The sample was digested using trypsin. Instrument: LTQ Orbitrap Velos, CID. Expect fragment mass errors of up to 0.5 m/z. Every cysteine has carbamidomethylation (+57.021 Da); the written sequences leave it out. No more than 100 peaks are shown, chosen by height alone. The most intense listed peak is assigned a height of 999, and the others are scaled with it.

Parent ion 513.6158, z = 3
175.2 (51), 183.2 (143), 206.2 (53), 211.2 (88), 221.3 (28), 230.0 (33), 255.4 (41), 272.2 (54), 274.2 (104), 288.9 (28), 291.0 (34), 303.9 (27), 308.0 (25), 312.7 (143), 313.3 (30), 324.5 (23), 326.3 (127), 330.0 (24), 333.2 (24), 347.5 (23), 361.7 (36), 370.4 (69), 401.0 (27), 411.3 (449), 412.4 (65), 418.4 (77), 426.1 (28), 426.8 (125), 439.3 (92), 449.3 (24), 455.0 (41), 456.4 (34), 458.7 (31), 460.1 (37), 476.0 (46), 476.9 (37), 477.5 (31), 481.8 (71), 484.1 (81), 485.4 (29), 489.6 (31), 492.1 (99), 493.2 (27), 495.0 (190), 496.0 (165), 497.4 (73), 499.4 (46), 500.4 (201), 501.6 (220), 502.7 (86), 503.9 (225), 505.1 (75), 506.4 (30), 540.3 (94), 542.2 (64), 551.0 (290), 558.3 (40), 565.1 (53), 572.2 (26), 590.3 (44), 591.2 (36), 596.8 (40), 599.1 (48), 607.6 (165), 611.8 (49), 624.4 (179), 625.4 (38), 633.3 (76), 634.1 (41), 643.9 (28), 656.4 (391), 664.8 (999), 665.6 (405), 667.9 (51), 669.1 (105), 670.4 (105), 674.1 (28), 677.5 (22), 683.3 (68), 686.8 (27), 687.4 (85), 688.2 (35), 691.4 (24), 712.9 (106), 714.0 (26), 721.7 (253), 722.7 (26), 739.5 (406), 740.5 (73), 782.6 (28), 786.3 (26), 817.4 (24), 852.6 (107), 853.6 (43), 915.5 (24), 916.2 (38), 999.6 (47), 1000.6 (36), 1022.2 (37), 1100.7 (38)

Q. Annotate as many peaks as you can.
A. 175.2 = y1 | 274.2 = y2 | 411.3 = y3 | 624.4 = y5 | 312.7 = y5++ | 739.5 = y6 | 852.6 = y7 | 426.8 = y7++ | 999.6 = y8 | 500.4 = y8++ | 1100.7 = y9 | 551.0 = y9++ | 607.6 = y10++ | 664.8 = y11++ | 721.7 = y12++ | 211.2 = b2 | 326.3 = b3 | 439.3 = b4 | 540.3 = b5 | 687.4 = b6 | 915.5 = b8 | 183.2 = a2 | 412.4 = y3 M+1 | 625.4 = y5 M+1 | 688.2 = b6 M+1 | 740.5 = y6 M+1 | 853.6 = y7 M+1 | 1000.6 = y8 M+1

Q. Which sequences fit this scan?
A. PLDLTFLDNVHVR (0.99)